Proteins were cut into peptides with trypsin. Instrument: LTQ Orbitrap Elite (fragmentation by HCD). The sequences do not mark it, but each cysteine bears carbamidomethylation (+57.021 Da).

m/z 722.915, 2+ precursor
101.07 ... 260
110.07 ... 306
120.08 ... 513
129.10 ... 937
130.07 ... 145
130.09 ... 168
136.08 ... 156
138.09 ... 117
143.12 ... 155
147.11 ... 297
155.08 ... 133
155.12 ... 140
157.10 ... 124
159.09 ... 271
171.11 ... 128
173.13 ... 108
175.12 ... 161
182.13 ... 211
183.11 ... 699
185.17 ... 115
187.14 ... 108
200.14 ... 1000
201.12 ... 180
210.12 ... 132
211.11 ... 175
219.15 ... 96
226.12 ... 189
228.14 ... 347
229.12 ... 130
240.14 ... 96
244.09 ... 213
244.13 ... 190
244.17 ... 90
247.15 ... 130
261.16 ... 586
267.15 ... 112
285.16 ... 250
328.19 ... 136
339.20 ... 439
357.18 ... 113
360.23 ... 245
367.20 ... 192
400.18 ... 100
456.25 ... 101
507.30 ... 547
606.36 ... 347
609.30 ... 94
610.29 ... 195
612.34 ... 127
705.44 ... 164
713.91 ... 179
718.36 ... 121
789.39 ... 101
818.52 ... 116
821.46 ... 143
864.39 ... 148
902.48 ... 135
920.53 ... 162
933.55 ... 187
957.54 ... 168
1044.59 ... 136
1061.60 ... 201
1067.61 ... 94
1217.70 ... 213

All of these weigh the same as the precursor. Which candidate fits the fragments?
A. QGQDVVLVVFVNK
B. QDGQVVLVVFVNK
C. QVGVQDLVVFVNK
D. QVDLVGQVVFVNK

(C)

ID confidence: secure, 99%
Labelled peaks: 147.11: y1, 261.16: y2, 360.23: y3, 507.30: y4, 606.36: y5, 705.44: y6, 818.52: y7, 933.55: y8, 1061.60: y9, 1217.70: y11, 228.14: b2, 285.16: b3, 129.10: y1-H2O, 130.09: y1-NH3, 244.13: y2-NH3, 1044.59: y9-NH3, 210.12: b2-H2O, 211.11: b2-NH3, 267.15: b3-H2O, 367.20: b4-NH3, 609.30: b6-H2O, 610.29: b6-NH3, 821.46: b8-H2O, 920.53: b9-H2O, 101.07: a1, 200.14: a2, 713.91: parent-H2O++, 157.10: int(VG), 201.12: int(DL-CO), 219.15: int(VF-CO), 229.12: int(DL), 244.09: int(QD), 247.15: int(VF), 328.19: int(DLV), 357.18: int(QDL), 400.18: int(GVQD), 456.25: int(VQDL), 120.08: imm F